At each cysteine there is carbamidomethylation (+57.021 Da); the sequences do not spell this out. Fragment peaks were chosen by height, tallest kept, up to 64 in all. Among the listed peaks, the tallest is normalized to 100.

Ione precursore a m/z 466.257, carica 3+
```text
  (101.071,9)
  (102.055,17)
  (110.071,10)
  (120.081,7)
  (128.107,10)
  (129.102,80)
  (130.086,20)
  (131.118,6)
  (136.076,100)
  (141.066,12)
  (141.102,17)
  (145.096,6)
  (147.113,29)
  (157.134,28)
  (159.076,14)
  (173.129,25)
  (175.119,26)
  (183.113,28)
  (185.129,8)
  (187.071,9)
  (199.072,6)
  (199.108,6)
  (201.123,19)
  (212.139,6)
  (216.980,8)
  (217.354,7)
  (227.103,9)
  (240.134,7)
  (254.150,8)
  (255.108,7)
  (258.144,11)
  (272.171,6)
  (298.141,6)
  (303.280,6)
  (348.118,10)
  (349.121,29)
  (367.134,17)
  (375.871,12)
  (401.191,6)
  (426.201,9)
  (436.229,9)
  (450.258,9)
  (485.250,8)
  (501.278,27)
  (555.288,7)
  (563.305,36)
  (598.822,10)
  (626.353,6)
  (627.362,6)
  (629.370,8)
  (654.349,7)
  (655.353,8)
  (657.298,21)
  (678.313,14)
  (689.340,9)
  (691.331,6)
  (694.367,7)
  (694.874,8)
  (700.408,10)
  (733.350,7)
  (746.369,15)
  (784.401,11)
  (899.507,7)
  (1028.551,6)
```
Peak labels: {"175.119": "y1 +R", "501.278": "y5", "629.370": "y6 +K", "700.408": "y7 +A", "899.507": "y9 +AQ", "450.258": "y9++", "1028.551": "y10 +E", "563.305": "y11++ +P", "375.871": "y11+++", "598.822": "y12++ +A", "201.123": "b2 +VT", "183.113": "b2-H2O", "254.150": "b3-H2O", "173.129": "a2", "298.141": "internal APE", "426.201": "internal PEAQ", "101.071": "Q immonium", "102.055": "E immonium"}
Peptide call: VTAPEAQAKPSAAR - 99%
Chemical formula: C59H101N19O20 | Bond coverage: 8 of 13 | Source protein: Sodium/potassium/calcium exchanger 2 (SLC24A2, Q9UI40) | Residues: 302-315 | Stretches of unproven order: V1-T2, A6-Q7, P10-A13

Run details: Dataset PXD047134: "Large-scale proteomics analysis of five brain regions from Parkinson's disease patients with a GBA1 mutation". This sample is of Homo sapiens origin. Recorded for this sample: material: brain tissue; clinical group: idiopathic Parkinson's disease. Proteins were cut into peptides with trypsin. These are HCD spectra acquired on Q Exactive HF.